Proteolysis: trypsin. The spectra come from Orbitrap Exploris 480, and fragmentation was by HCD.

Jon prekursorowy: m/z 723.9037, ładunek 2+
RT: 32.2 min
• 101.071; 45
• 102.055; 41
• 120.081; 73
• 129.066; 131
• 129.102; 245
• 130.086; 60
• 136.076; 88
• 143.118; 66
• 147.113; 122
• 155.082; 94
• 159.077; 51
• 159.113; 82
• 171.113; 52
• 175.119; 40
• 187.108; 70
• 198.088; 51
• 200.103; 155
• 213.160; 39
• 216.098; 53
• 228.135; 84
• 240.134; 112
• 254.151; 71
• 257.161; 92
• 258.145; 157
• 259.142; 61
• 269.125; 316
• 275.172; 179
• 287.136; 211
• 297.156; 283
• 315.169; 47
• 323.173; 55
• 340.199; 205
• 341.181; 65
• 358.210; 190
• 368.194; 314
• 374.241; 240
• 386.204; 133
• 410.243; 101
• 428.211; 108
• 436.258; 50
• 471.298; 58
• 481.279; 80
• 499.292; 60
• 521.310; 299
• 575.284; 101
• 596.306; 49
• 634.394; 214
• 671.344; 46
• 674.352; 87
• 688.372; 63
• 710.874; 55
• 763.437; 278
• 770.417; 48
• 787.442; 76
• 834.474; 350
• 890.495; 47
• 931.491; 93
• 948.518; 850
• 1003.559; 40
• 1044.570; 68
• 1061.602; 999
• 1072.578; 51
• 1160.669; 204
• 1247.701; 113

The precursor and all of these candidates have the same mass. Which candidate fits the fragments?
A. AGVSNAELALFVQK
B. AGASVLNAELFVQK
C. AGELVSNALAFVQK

Selected: B, AGASVLNAELFVQK. Totals of matched b and y ions: 9 for A, 16 for B and 8 for C.

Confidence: 0.99
Explained peaks:
a2	101.071
Imm-E	102.055
Imm-F	120.081
b2	129.066
y1-18	129.102
y1-17	130.086
y1	147.113
int AS	159.077
int SV-28	159.113
int SV	187.108
int GAS-18	198.088
b3	200.103
int VL	213.160
int GAS	216.098
int LN	228.135
y2-18	257.161
y2-17	258.145
a4	259.142
b4-18	269.125
y2	275.172
b4	287.136
int GASV	315.169
a5	358.210
b5-18	368.194
y3	374.241
b5	386.204
b6-18	481.279
b6	499.292
y4	521.310
b7-17	596.306
y5	634.394
y6	763.437
y7	834.474
y8-17	931.491
y8	948.518
y9-17	1044.570
y9	1061.602
y10	1160.669
y11	1247.701